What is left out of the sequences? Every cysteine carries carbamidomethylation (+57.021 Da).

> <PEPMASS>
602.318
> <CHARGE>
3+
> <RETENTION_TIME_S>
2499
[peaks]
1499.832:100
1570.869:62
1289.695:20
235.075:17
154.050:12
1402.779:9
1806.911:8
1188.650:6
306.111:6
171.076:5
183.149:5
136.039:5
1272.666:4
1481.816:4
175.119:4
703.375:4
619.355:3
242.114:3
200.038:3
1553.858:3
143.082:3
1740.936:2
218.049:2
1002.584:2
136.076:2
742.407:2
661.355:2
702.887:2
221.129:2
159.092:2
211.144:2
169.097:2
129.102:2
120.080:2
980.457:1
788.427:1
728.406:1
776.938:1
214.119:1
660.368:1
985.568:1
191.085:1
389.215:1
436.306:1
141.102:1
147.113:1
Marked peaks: y1 = 175.119, y5 = 619.355, y8 = 1002.584, y10 = 1188.650, y11 = 1289.695, y12 = 1402.779, y13 = 1499.832, y14 = 1570.869, b2 = 235.075, b3 = 306.111, y11-NH3 = 1272.666, y13-H2O = 1481.816, y14-H2O(2+) = 776.938, b2-CH4SO = 171.076, b3-CH4SO = 242.114, internal AP-CO = 141.102, internal AP = 169.097, internal PI-CO = 183.149, internal PI = 211.144, Imm-F = 120.080
Call: SM(+15.99)APITGENIRPFISR (firm)
Chemical formula: C78H129N23O24S
Calculated mass: 1803.9302 Da
Backbone bonds with an ion: 8 of 15
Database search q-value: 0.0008
From protein: Collagen alpha-1(IV) chain (COL4A1, P02462)
Organism: Homo sapiens
Neutral mass: 1803.932 Da
Cleavage: one end was not made by the enzyme
Order not fixed by the main ion series: S1-M2, G7-E8, N9-R11, P12-S15

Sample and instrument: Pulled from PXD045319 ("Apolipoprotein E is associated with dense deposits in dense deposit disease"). organism=Homo sapiens. The sample: material: laser-microdissected glomeruli (FFPE kidney biopsy). Protease: trypsin.